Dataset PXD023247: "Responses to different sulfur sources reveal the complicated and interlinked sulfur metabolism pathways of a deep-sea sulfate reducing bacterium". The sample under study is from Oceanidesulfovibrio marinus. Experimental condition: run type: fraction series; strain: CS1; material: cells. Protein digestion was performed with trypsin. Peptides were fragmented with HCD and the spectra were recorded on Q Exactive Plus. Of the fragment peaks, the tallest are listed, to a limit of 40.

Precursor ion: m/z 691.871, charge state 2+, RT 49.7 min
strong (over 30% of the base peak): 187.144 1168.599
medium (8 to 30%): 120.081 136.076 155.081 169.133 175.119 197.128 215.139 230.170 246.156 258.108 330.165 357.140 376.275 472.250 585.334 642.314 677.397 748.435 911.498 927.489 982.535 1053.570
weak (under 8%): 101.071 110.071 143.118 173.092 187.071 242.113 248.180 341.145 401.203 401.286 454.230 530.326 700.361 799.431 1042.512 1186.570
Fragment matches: 120.081: imm. F | 136.076: imm. Y | 175.119: y1 | 187.071: int(DA) | 187.144: a2 | 197.128: b2-H2O | 215.139: b2 | 258.108: int(DAA) | 330.165: b3 | 401.203: b4 | 401.286: y3 | 454.230: b5-H2O | 530.326: y4 | 677.397: y5 | 748.435: y6 | 911.498: y7 | 982.535: y8 | 1053.570: y9 | 1168.599: y10
Matches:
1. TLDAAYAFELIR, probability 99%
Molecular formula: C64H99N15O19
Matched intensity: 65%
Bonds covered: 9 of 11
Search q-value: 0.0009
Precursor neutral mass: 1381.727 Da
Residues the ladder does not order: T1-L2